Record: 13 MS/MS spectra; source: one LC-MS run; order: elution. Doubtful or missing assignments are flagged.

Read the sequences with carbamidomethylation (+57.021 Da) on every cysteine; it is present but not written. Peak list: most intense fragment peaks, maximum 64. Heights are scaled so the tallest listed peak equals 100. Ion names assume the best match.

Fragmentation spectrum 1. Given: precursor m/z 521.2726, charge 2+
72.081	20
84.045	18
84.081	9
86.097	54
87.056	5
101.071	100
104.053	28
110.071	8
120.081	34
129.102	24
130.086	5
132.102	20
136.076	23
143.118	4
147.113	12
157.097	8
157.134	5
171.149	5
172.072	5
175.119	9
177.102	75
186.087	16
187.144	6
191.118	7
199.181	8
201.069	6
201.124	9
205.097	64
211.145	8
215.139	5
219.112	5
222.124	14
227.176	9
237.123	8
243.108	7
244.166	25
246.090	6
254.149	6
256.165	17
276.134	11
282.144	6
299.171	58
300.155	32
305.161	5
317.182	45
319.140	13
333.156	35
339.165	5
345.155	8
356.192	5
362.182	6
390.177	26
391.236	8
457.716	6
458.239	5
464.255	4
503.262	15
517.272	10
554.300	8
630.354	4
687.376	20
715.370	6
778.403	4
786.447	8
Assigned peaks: 147.113 = y1, 244.166 = y2, 391.236 = y3, 554.300 = y4, 246.090 = b2, 129.102 = y1-H2O, 130.086 = y1-NH3, 778.403 = y6-NH3, 84.045 = imm. Q-NH3, 84.081 = imm. K-NH3, 86.097 = imm. L/I, 87.056 = imm. N, 101.071 = imm. Q, 104.053 = imm. M, 120.081 = imm. F, 136.076 = imm. Y
Best hit: MNQLYFPK as its M+1 isotope
Confidence in the match: favoured

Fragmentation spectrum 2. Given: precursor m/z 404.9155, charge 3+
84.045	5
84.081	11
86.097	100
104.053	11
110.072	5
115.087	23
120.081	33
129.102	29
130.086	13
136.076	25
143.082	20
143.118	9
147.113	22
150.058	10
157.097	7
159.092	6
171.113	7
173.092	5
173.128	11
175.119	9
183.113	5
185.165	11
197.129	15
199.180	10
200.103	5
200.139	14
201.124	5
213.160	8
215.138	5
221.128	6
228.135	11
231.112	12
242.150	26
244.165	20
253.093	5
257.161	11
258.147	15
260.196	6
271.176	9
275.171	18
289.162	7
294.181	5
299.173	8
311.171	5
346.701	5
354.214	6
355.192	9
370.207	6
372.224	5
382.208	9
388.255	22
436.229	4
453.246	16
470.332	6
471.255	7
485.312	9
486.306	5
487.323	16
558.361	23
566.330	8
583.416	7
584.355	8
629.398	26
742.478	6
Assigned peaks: 147.113 = y1, 275.171 = y2, 388.255 = y3, 487.323 = y4, 244.165 = y4^2, 558.361 = y5, 629.398 = y6, 742.478 = y7, 143.082 = b2, 200.103 = b3, 299.173 = b4, 370.207 = b5, 471.255 = b6, 129.102 = y1-H2O, 130.086 = y1-NH3, 257.161 = y2-H2O, 258.147 = y2-NH3, 453.246 = b6-H2O, 566.330 = b7-H2O, 115.087 = a2, 271.176 = a4, 143.118 = int(VA-CO), 157.097 = int(GV), 171.113 = int(VA), 173.092 = int(AT), 185.165 = int(VI-CO), 197.129 = int(TL-H2O), 213.160 = int(VI), 215.138 = int(TL), 228.135 = int(AGV), 242.150 = int(IQ), 84.045 = imm. Q-NH3, 84.081 = imm. K-NH3, 86.097 = imm. L/I
Best hit: AAGVATLAAVIQK
Confidence in the match: secure
Modifications: none | Precursor mass error: +0.7 ppm | Bonds covered: 11 of 12 | Protein match: Mitochondrial cytochrome c oxidase subunit VIc/VIIs domain-containing protein (PSYICH_LOCUS12543, A0A9P0D9A0)

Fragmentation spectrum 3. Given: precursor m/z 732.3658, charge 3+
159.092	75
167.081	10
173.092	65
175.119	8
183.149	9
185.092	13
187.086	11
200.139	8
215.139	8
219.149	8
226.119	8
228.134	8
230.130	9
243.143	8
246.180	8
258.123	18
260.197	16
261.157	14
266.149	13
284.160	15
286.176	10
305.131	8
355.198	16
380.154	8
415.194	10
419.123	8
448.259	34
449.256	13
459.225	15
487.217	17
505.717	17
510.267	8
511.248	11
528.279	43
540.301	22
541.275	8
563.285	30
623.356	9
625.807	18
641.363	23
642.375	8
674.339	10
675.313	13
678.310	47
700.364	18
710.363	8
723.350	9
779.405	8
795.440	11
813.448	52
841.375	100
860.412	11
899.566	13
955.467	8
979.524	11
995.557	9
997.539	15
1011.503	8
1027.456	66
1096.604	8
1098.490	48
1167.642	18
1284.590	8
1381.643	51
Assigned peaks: 260.197 = y2, 448.259 = y4, 563.285 = y5, 678.310 = y6, 841.375 = y7, 1027.456 = y8, 1098.490 = y9, 1284.590 = y11, 1381.643 = y12, 1011.503 = y18^2, 173.092 = b2, 286.176 = b3, 700.364 = b7, 813.448 = b8, 997.539 = b10, 1096.604 = b11, 1167.642 = b12, 505.717 = y8-NH3^2, 795.440 = b8-H2O, 979.524 = b10-H2O, 167.081 = int(PS-H2O), 185.092 = int(PS), 230.130 = int(AW-CO), 243.143 = int(NK), 258.123 = int(AW), 266.149 = int(PSV-H2O), 284.160 = int(PSV), 355.198 = int(PSVA), 415.194 = int(GDNK), 419.123 = int(DDGM), 541.275 = int(PSVAW), 159.092 = imm. W
Best hit: TALGDNKIPSVAWYDDGMIK as its M+1 isotope
Confidence in the match: secure
Modifications: none | Bonds covered: 13 of 19 | Protein match: Glucosylceramidase (PSYICH_LOCUS5374, A0A9P0CJM0)

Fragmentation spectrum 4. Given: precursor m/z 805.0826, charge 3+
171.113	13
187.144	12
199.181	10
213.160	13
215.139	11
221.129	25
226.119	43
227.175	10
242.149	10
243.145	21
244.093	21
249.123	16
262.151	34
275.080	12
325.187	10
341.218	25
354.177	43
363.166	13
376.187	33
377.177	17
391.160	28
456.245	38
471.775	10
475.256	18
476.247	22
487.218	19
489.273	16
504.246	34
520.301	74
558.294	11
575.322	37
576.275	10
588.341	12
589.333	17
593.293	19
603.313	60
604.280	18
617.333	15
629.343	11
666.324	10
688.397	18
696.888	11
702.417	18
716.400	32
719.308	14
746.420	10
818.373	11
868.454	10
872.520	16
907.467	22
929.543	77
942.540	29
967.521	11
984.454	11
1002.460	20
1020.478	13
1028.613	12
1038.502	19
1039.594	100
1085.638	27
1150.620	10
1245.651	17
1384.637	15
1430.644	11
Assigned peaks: 746.420 = y6, 942.540 = y8, 471.775 = y8^2, 1039.594 = y9, 520.301 = y9^2, 696.888 = y12^2, 604.280 = b5, 818.373 = b7, 1020.478 = b9, 1150.620 = y10-NH3, 575.322 = y10-H2O^2, 1002.460 = b9-H2O, 354.177 = int(PQQ), 719.308 = int(PEMFVD)
Best hit: VPEMFVDTTPQQPPVFTTHLK as its M+1 isotope
Confidence in the match: probable
Modifications: none | Bonds covered: 6 of 20 | Protein match: Titin (PSYICH_LOCUS13344, A0A9P0D1M7)

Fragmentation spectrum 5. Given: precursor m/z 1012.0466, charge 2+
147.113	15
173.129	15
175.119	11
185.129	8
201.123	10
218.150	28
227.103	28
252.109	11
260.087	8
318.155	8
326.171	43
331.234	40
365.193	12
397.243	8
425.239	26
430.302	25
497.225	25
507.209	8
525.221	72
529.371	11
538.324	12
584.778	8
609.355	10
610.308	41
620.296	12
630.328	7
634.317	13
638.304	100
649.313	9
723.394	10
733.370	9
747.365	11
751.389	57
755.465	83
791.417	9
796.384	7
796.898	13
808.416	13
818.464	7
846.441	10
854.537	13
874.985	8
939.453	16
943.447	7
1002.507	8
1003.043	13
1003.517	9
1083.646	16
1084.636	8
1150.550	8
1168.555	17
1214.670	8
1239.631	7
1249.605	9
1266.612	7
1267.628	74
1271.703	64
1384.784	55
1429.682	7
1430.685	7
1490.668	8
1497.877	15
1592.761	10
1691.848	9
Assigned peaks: 147.113 = y1, 218.150 = y2, 331.234 = y3, 430.302 = y4, 529.371 = y5, 755.465 = y7, 854.537 = y8, 1083.646 = y10, 1214.670 = y11, 1271.703 = y12, 1384.784 = y13, 1497.877 = y14, 874.985 = y17^2, 525.221 = b5, 638.304 = b6, 751.389 = b7, 808.416 = b8, 939.453 = b9, 1168.555 = b11, 584.778 = b11^2, 1267.628 = b12, 634.317 = b12^2, 747.365 = b14^2, 796.898 = b15^2, 1691.848 = b16, 846.441 = b16^2, 201.123 = y2-NH3, 507.209 = b5-H2O, 620.296 = b6-H2O, 733.370 = b7-H2O, 1150.550 = b11-H2O, 1249.605 = b12-H2O, 497.225 = a5, 610.308 = a6, 723.394 = a7, 1239.631 = a12, 1003.043 = precursor-NH3^2, 185.129 = int(LA), 227.103 = int(PE), 252.109 = int(GGH), 326.171 = int(VPE), 365.193 = int(GGHI), 425.239 = int(VPEV), 538.324 = int(PEVVL)
Best hit: SWGGHIIGMTQVPEVVLAK as its M+1 isotope
Confidence in the match: secure
Modifications: none | Bonds covered: 13 of 18 | Protein match: S-methyl-5'-thioadenosine phosphorylase (PSYICH_LOCUS4001, A0A9P0CIG5)

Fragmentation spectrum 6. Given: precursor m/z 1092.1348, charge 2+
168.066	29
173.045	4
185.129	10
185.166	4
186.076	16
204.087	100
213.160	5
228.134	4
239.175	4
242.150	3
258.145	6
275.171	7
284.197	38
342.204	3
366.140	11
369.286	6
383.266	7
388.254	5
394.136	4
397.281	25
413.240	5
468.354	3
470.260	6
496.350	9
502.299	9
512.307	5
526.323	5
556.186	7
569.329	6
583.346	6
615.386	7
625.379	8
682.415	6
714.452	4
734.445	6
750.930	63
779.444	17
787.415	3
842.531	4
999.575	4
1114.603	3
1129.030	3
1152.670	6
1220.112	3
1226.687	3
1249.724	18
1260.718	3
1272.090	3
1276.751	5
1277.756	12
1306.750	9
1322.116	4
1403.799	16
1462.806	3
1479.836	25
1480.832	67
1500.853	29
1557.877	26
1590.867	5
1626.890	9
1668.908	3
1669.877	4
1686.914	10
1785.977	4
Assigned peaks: 275.171 = y2, 388.254 = y3, 502.299 = y4, 615.386 = y5, 714.452 = y6, 1152.670 = y11, 1249.724 = y12, 1306.750 = y13, 1403.799 = y14, 1500.853 = y15, 750.930 = y15^2, 1557.877 = y16, 779.444 = y16^2, 1686.914 = y17, 1785.977 = y18, 999.575 = y20^2, 185.129 = b2, 284.197 = b3, 397.281 = b4, 496.350 = b5, 682.415 = b7, 258.145 = y2-NH3, 1668.908 = y17-H2O, 1669.877 = y17-NH3, 369.286 = a4, 468.354 = a5, 185.166 = int(LV-CO), 213.160 = int(LV), 228.134 = int(VQ), 242.150 = int(IQ), 342.204 = int(IVE)
Best hit: ALVIVEGPPGPPGGVQVLNIQK as its M+1 isotope
Confidence in the match: secure
Modifications: none | Bonds covered: 15 of 21 | Protein match: Contactin (PSYICH_LOCUS4697, A0A9P0CJN8)

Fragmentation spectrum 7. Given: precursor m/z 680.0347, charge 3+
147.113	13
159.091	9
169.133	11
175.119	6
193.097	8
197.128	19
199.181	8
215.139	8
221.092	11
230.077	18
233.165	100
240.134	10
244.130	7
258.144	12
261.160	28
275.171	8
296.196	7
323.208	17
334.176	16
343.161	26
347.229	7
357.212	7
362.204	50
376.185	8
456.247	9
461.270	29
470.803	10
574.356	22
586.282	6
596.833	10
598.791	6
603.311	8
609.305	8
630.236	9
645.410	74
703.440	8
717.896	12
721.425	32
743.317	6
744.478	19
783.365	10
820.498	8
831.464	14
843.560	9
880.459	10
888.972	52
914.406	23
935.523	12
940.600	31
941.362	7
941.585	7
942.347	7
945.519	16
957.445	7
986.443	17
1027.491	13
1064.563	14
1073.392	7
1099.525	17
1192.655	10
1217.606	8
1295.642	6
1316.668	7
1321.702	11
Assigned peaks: 147.113 = y1, 275.171 = y2, 362.204 = y3, 461.270 = y4, 574.356 = y5, 721.425 = y6, 820.498 = y7, 935.523 = y8, 1064.563 = y9, 1192.655 = y10, 596.833 = y10^2, 1321.702 = y11, 717.896 = y12^2, 831.464 = y14^2, 888.972 = y15^2, 945.519 = y16^2, 261.160 = b2, 376.185 = b3, 603.311 = b5, 1217.606 = b10, 609.305 = b10^2, 1316.668 = b11, 258.144 = y2-NH3, 880.459 = y15-NH3^2, 586.282 = b5-NH3, 233.165 = a2, 230.077 = int(DN), 343.161 = int(LDN), 456.247 = int(LDNL)
Best hit: FLDNLLEKEDVFLVSQK as its M+1 isotope
Confidence in the match: secure
Modifications: none | Bonds covered: 15 of 16 | Protein match: NodB homology domain-containing protein (PSYICH_LOCUS761, A0A9P0G6C4)

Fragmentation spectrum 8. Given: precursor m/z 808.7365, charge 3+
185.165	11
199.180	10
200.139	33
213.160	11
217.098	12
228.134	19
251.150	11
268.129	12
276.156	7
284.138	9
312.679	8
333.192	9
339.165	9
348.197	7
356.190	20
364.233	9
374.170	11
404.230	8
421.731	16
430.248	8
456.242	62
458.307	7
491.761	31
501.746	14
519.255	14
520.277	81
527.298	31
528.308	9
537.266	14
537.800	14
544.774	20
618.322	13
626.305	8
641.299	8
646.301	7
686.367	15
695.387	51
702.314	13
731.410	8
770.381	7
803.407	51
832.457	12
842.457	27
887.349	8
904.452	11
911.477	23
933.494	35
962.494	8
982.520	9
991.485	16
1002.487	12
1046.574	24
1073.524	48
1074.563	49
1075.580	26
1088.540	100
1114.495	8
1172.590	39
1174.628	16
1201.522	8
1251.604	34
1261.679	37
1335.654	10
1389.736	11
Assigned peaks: 276.156 = y2, 520.277 = y4, 803.407 = y6, 904.452 = y7, 991.485 = y8, 1088.540 = y9, 544.774 = y9^2, 1251.604 = y10, 626.305 = y10^2, 251.150 = b2, 364.233 = b3, 527.298 = b4, 312.679 = b5^2, 695.387 = b6, 348.197 = b6^2, 842.457 = b7, 421.731 = b7^2, 1002.487 = b8, 501.746 = b8^2, 1073.524 = b9, 537.266 = b9^2, 1172.590 = b10, 1335.654 = b11, 284.138 = int(PW), 374.170 = int(PFE), 646.301 = int(PAFCAV)
Best hit: HLLYPAFCAVYPSTPWPFEK as its M+1 isotope
Confidence in the match: secure
Modifications: only the fixed ones | Bonds covered: 15 of 19 | Protein match: Uncharacterized protein (PSYICH_LOCUS14928, A0A9P0GMS7)

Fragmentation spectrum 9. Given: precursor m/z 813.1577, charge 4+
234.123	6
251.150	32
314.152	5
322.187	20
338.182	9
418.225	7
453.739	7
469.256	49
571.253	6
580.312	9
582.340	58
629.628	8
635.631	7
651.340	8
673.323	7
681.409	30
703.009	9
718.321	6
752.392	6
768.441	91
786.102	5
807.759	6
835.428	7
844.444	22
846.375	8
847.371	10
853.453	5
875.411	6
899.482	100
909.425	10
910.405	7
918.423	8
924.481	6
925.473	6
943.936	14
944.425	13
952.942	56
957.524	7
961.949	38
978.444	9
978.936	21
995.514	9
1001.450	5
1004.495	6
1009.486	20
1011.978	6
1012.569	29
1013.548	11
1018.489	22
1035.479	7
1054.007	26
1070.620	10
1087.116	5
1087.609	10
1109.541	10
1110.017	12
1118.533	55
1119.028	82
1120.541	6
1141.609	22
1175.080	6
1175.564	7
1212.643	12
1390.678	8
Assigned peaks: 322.187 = y2, 469.256 = y3, 582.340 = y4, 681.409 = y5, 768.441 = y6, 899.482 = y7, 1012.569 = y8, 1141.609 = y9, 1212.643 = y10, 251.150 = b2, 338.182 = b3, 580.312 = b5, 651.340 = b6, 752.392 = b7, 853.453 = b8, 924.481 = b9, 995.514 = b10, 1390.678 = b14, 918.423 = b19^2, 961.949 = b20^2, 1018.489 = b21^2, 1054.007 = b22^2, 703.009 = b22^3, 1118.533 = b23^2, 1175.080 = b24^2, 835.428 = b8-H2O, 418.225 = b8-H2O^2, 453.739 = b9-H2O^2, 909.425 = b19-H2O^2, 952.942 = b20-H2O^2, 1009.486 = b21-H2O^2, 1110.017 = b23-NH3^2, 1119.028 = b23^2 isotope
Best hit: IHSIEATTAANSGHPSSSSSIAEIMSVLFFR as its M+2 isotope
Confidence in the match: secure
Modifications: none | Bonds covered: 20 of 30 | Protein match: transketolase (PSYICH_LOCUS14143, A0A9P0DD90)

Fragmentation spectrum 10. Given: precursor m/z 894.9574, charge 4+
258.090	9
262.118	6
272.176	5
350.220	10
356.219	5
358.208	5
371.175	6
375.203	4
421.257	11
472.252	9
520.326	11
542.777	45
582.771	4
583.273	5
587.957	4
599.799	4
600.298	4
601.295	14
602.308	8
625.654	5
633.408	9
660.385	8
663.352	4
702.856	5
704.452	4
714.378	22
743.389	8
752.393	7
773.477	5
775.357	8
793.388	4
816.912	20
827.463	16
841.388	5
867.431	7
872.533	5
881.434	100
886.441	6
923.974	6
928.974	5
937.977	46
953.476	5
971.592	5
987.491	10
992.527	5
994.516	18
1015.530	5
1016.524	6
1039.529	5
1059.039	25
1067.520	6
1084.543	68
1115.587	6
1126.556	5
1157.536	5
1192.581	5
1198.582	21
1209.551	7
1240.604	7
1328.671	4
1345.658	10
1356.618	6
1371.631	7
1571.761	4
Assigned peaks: 358.208 = y3, 472.252 = y4, 601.295 = y5, 714.378 = y6, 827.463 = y7, 987.491 = y8, 1084.543 = y9, 542.777 = y9^2, 1198.582 = y10, 599.799 = y10^2, 1345.658 = y11, 350.220 = b3, 421.257 = b4, 520.326 = b5, 633.408 = b6, 704.452 = b7, 702.856 = b13^2, 752.393 = b14^2, 816.912 = b15^2, 881.434 = b16^2, 587.957 = b16^3, 937.977 = b17^2, 625.654 = b17^3, 994.516 = b18^2, 663.352 = b18^3, 1059.039 = b19^2, 1115.587 = b20^2, 1067.520 = y9-NH3, 600.298 = b11-NH3^2, 743.389 = b14-H2O^2, 928.974 = b17-H2O^2, 258.090 = int(PC), 262.118 = int(FN), 356.219 = int(EIL), 371.175 = int(PCI), 375.203 = int(LFN)
Best hit: VIHAVIAQSCHSTVEEILELFNPCIIENNPK as its M+2 isotope
Confidence in the match: secure
Modifications: only the fixed ones | Bonds covered: 21 of 30 | Protein match: Uncharacterized protein (PSYICH_LOCUS2679, A0A9P0CFR0)

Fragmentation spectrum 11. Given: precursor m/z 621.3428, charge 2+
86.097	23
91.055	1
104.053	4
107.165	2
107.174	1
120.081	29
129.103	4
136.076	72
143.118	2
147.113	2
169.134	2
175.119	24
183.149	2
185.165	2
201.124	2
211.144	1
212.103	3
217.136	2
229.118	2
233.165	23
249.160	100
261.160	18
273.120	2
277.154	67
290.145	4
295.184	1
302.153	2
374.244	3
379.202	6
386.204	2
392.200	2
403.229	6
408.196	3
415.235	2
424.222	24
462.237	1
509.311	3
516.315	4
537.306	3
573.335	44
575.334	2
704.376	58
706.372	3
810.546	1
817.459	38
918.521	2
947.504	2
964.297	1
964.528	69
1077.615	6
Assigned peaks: 175.119 = y1, 290.145 = y2, 403.229 = y3, 516.315 = y4, 573.335 = y5, 704.376 = y6, 817.459 = y7, 964.528 = y8, 1077.615 = y9, 277.154 = b2, 424.222 = b3, 537.306 = b4, 273.120 = y2-NH3, 386.204 = y3-NH3, 947.504 = y8-NH3, 249.160 = a2, 509.311 = a4, 201.124 = int(LD-CO), 229.118 = int(LD), 233.165 = int(LF-CO), 261.160 = int(LF), 302.153 = int(LMG), 374.244 = int(LFL), 392.200 = int(FLM), 415.235 = int(LMGL), 86.097 = imm. L/I, 104.053 = imm. M, 120.081 = imm. F, 136.076 = imm. Y
Best hit: YLFLMGLLDR as its M+1 isotope
Confidence in the match: secure
Modifications: none | Bonds covered: 9 of 9 | Protein match: Malic enzyme (PSYICH_LOCUS2304, A0A9P0CJJ4)

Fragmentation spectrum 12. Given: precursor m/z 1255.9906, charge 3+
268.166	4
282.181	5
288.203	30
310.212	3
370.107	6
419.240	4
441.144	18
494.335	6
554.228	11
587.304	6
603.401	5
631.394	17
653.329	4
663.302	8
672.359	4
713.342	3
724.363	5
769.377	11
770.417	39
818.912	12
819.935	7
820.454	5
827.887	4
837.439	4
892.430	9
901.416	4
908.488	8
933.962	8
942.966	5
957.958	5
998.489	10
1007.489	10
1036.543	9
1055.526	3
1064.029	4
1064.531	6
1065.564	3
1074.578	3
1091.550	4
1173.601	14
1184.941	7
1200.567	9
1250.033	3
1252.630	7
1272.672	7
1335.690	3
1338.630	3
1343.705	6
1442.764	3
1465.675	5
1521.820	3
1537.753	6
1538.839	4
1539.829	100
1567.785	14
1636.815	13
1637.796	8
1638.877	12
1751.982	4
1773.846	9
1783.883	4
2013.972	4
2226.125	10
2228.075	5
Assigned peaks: 288.203 = y2, 653.329 = y5, 724.363 = y6, 837.439 = y7, 908.488 = y8, 1036.543 = y9, 1173.601 = y10, 587.304 = y10^2, 1272.672 = y11, 1343.705 = y12, 672.359 = y12^2, 1442.764 = y13, 1539.829 = y14, 770.417 = y14^2, 1751.982 = y16, 1567.785 = y28^2, 1184.941 = y32^3, 310.212 = b3, 494.335 = b5, 631.394 = b6, 1074.578 = b10, 1335.690 = b12, 1537.753 = b14, 769.377 = b14^2, 1636.815 = b15, 818.912 = b15^2, 1783.883 = b16, 942.966 = b17^2, 2013.972 = b18, 1007.489 = b18^2, 1064.029 = b19^2, 2226.125 = b20, 1521.820 = y14-H2O, 933.962 = b17-H2O^2, 998.489 = b18-H2O^2, 1055.526 = b19-NH3^2, 603.401 = a6, 268.166 = int(PVA), 282.181 = int(PLA), 419.240 = int(PLAH), 1064.531 = b19^2 isotope
Best hit: VLPLAHPMSQNFSDVFTELVPVAVHQALASYDIR as its M+1 isotope
Confidence in the match: secure
Modifications: none | Bonds covered: 23 of 33 | Protein match: BRO1 domain-containing protein (PSYICH_LOCUS7960, A0A9P0CPY3)

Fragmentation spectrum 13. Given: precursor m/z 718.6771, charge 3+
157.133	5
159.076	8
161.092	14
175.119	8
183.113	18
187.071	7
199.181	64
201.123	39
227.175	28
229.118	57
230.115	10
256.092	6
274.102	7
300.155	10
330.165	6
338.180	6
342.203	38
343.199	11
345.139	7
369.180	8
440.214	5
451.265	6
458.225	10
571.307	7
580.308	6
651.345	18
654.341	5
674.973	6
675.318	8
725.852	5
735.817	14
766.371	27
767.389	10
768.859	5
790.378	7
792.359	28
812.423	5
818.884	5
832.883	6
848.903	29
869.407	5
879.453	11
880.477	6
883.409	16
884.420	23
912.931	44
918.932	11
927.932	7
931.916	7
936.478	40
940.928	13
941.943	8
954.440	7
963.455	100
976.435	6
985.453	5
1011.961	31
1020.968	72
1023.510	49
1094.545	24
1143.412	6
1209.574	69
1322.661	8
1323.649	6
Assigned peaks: 161.092 = y2, 1143.412 = y11, 229.118 = b2, 330.165 = b3, 458.225 = b5, 571.307 = b6, 369.180 = b4-H2O, 440.214 = b5-H2O, 201.123 = a2
Best hit: IDTGALITLLTAAQEEEGEAA + a calcium ion in place of two protons (+37.947 Da) (site open)
Confidence in the match: uncertain

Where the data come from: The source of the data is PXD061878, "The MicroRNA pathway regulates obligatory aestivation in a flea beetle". Material from Psylliodes chrysocephalus was analysed. Experimental condition: material: whole body, adult females (pool of 4). Proteins were subjected to digestion with trypsin. The spectra come from Q Exactive, and fragmentation was by HCD.